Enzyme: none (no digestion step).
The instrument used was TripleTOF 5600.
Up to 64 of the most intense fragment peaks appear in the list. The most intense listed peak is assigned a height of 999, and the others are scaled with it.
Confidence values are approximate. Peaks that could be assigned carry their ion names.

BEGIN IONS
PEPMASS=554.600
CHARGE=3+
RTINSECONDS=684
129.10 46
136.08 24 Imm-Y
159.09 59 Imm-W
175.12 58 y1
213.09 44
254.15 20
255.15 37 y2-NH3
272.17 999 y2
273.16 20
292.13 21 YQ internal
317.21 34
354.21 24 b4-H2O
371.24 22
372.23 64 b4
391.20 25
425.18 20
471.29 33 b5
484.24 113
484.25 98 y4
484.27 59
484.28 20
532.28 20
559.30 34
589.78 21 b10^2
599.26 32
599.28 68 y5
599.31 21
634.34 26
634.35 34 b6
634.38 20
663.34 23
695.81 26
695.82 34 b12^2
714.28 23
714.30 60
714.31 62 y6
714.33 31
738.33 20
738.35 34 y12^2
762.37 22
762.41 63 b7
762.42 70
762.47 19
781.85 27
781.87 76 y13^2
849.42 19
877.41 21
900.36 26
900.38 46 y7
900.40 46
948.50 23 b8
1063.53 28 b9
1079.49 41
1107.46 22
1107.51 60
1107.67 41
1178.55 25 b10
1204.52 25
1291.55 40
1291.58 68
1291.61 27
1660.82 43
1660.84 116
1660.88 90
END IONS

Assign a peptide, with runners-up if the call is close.
VSGKVYQWDDPDPR
Probability: 99%
Lower-ranked matches: none in contention

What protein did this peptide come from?
Fatty acid synthase (FASN, P49327), residues 954 to 967.